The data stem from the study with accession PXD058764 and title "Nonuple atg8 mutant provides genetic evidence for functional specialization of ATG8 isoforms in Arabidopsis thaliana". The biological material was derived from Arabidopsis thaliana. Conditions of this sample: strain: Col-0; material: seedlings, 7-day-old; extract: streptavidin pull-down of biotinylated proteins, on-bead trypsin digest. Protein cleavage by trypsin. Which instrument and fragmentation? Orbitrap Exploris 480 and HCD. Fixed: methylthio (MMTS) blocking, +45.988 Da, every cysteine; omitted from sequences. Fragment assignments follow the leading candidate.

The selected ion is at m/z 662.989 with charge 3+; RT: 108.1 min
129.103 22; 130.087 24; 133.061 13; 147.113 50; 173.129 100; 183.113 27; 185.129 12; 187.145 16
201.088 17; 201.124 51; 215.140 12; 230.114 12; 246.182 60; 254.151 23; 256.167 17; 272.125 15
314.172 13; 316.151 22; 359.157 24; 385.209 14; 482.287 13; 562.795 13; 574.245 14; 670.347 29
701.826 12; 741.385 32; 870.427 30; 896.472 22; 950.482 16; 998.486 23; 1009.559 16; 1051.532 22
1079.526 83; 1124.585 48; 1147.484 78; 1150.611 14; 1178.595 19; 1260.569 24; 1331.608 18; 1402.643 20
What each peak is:
ion	m/z
a2+	173.129
b2-H2O+	183.113
internal IA	185.129
internal AE	201.088
b2+	201.124
internal SAA	230.114
b3-H2O+	254.151
internal IAA	256.167
internal AAE	272.125
internal AEI	314.172
internal SAAE	359.157
internal AAEI	385.209
y4+	482.287
y10++	574.245
y6+	670.347
y13++	701.826
y7+	741.385
y8+	870.427
y9+	998.486
y10+	1147.484
y11+	1260.569
y12+	1331.608
y13+	1402.643
Best candidate: ISAAEIAAICQEAGMHAVR - confident, 99%
Molecular formula: C82H139N25O26S3
Calculated mass: 1985.9485 Da
Explained intensity: 57%
Cleavages seen: 10 of 18
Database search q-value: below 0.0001
Order not fixed by the main ion series: I1-S2, A3-I6, G14-M15, H16-R19